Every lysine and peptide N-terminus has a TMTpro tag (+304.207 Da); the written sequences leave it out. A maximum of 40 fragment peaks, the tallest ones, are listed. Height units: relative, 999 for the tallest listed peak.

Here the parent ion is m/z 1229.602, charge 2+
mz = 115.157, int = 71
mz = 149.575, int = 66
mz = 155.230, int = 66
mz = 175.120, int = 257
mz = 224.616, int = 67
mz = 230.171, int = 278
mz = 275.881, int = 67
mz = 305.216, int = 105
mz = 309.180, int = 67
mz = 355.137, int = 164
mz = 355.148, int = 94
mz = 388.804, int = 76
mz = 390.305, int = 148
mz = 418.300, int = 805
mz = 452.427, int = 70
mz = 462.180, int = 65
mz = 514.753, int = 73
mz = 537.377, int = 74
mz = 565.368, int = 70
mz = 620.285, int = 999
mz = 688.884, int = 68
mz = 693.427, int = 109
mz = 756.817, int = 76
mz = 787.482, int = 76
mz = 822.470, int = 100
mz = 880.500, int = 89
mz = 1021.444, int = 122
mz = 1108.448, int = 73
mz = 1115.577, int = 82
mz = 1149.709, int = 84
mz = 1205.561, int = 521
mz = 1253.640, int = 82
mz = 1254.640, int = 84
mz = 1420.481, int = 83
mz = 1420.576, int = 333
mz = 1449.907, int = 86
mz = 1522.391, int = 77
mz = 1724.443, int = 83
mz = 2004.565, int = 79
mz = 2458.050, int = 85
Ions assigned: [(175.120, "y1"), (305.216, "tag ion"), (390.305, "a1"), (418.300, "b1"), (537.377, "a2"), (565.368, "b2"), (620.285, "y5"), (693.427, "b3"), (822.470, "b4"), (1021.444, "y10"), (1205.561, "y12"), (1253.640, "b9"), (1254.640, "b9 isotope")]
Interpretation: LFQEGSTADALGTGADGQMER
Reliability: 0.90
Alternative assignments: none in contention
Elemental formula: C96[13C]7H165N27[15N]2O38S
Theoretical neutral mass: 2457.1767 Da
Matched intensity: 57%
Bond coverage: 8 of 20
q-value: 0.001
Protein match: Interleukin-6 receptor subunit beta (Il6st, Q00560)
Measured neutral mass: 2457.189 Da

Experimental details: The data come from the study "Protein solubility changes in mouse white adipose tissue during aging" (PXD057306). Source organism: Mus musculus. The study examines how protein solubility (the insoluble proteome) changes in mouse white adipose tissue with aging. Soluble and insoluble tissue fractions were labeled with 18-plex TMT, pooled into one mix, and analyzed as a series of basic pH reverse phase fractions. Conditions of this sample: run type: fraction series; material: white adipose tissue; fraction: basic pH reverse phase fraction 26. Proteolysis was carried out with trypsin. Setup: Q Exactive HF, HCD.